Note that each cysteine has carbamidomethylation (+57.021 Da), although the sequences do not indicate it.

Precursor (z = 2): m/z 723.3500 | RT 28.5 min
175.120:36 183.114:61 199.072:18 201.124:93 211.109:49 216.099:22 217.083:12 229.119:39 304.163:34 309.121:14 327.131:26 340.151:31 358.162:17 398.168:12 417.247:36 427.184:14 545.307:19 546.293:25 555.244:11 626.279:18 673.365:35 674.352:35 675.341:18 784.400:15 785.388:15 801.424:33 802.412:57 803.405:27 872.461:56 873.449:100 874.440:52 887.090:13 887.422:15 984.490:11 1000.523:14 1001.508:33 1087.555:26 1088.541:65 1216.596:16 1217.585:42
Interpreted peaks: 175.120 is y1+ +R; 304.163 is y2+ +E; 417.247 is y3+ +L; 546.293 is y4+ +Q(deam); 674.352 is y5+ +Q; 802.412 is y6+ +Q; 873.449 is y7+ +A; 1001.508 is y8+ +Q; 1088.541 is y9+ +S; 1217.585 is y10+ +E; 229.119 is b2+ +EV; 358.162 is b3+ +E; 784.400 is y6-H2O+; 785.388 is y6-NH3+; 984.490 is y8-NH3+; 211.109 is b2-H2O+; 340.151 is b3-H2O+; 427.184 is b4-H2O+; 555.244 is b5-H2O+; 626.279 is b6-H2O+; 201.124 is a2+; 199.072 is int ES-H2O; 216.099 is int SQ; 217.083 is int ES
Candidate: EVESQAQQQ(deam)LER
Match probability: 0.60
Other possibilities: EVESQAQQ(deam)QLER (0.35); EVESQAQ(deam)QQLER (0.05)
The doubt is over which residue is modified.
Protein match: Voltage-dependent L-type calcium channel subunit beta-3 (CACNB3, P54284)
Taxon: Homo sapiens
Neutral mass: 1444.685 Da

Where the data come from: Sampled organism(s): Homo sapiens. For digestion, trypsin was used. The peptide ions were fragmented by HCD.